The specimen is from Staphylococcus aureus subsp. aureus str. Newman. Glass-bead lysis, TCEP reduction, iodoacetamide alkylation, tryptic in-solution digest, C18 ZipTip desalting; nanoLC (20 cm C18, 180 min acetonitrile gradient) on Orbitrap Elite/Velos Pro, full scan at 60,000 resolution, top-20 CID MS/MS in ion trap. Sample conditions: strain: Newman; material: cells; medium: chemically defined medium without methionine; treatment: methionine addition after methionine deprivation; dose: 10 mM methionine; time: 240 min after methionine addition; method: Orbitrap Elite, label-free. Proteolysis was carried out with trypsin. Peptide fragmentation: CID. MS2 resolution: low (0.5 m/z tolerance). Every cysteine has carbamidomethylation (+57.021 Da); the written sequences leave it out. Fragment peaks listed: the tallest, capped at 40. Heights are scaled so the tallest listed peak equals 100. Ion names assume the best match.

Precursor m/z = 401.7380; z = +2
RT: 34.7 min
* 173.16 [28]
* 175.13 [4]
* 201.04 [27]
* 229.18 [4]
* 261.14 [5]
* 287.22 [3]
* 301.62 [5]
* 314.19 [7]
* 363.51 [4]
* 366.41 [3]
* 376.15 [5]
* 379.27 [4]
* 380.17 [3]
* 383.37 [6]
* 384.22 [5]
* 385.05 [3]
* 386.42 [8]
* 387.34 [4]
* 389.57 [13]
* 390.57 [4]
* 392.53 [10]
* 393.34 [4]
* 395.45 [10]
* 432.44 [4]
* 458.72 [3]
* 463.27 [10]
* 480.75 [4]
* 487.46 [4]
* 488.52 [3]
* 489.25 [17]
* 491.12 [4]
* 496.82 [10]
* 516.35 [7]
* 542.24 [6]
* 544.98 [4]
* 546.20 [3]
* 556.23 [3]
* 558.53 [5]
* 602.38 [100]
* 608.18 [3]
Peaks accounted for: {"a2": 173.16, "b2": 201.04, "y2": 261.14, "b3": 314.19, "y3": 376.15, "prec-H2O 2+": 392.53, "y4": 489.25, "b5": 542.24, "y5": 602.38}
Match: SIILDNK [very likely]
Modified residues: none | Formula: C35H63N9O12 | Theoretical neutral mass: 801.4596 Da | Intensity explained: 57% | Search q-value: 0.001 | Measured neutral mass: 801.461 Da | Order taken from the database: S1-I2, N6-K7